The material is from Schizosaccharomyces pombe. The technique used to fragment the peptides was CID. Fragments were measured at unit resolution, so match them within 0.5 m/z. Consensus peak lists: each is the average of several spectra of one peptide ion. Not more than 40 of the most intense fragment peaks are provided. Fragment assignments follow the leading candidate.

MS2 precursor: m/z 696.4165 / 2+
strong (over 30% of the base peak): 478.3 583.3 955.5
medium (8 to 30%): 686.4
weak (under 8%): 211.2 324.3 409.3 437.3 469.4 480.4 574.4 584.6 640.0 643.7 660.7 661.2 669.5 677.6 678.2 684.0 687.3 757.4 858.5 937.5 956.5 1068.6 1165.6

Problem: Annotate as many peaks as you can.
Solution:
- 324.3: b3
- 409.3: a4
- 437.3: b4
- 478.3: y9++
- 574.4: y11-H2O++
- 583.3: y11++
- 640.0: y12++
- 686.4: y6
- 687.3: y6 isotope
- 757.4: y7
- 937.5: y9-H2O
- 955.5: y9
- 956.5: y9 isotope
- 1165.6: y11

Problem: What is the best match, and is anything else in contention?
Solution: {"LLPLPTAPVQQSK": "99%"}

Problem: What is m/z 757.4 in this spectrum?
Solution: Ion y7 is the peak at m/z 757.4: the last 7 residues (APVQQSK), charge 1+.

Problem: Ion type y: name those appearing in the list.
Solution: y6, y7, y9, y11 and y12.

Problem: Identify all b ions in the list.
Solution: b3 and b4.